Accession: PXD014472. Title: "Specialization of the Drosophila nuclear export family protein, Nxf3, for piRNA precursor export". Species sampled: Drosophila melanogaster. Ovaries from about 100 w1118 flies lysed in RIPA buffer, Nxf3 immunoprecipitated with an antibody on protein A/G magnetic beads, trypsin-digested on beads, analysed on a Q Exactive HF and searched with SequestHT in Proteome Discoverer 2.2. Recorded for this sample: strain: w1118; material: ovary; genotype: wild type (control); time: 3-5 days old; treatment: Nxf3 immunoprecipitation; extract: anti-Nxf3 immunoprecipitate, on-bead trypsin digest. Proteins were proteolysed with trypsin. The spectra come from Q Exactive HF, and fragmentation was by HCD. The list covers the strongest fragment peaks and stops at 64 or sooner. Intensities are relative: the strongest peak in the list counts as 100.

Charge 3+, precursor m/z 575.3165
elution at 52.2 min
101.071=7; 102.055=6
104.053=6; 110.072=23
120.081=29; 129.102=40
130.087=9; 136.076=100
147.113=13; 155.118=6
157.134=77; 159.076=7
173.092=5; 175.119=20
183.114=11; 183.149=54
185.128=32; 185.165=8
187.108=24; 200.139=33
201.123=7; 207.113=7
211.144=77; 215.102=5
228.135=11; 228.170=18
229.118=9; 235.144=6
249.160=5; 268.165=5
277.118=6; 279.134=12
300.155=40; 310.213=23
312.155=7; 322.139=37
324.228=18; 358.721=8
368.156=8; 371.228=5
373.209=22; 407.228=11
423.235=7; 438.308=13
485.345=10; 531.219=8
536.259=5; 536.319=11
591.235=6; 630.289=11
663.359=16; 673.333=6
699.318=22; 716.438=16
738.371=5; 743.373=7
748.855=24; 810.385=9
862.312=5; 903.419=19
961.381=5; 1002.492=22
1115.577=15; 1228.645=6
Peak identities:
147.113  y1+
373.209  y3+
187.108  y3++
673.333  y5+
903.419  y7+
1002.492  y8+
1115.577  y9+
663.359  y11++
185.128  b2+
300.155  b3+
129.102  y1-H2O+
130.087  y1-NH3+
157.134  a2+
310.213  internal VPL
312.155  internal DVP
324.228  internal PLI
368.156  internal TEH
531.219  internal TEHY
102.055  E immonium
110.072  H immonium
136.076  Y immonium
Candidates, best first:
1. ALDVPLIVTEHYPEK [0.99]
Formula: C80H126N18O24 | Theoretical neutral mass: 1722.9192 Da | Explained intensity: 48% | Backbone bonds with an ion: 9 of 14 | Species: Drosophila melanogaster | Stretches of unproven order: A1-L2, P5-L6, T9-E10, H11-Y12, P13-E14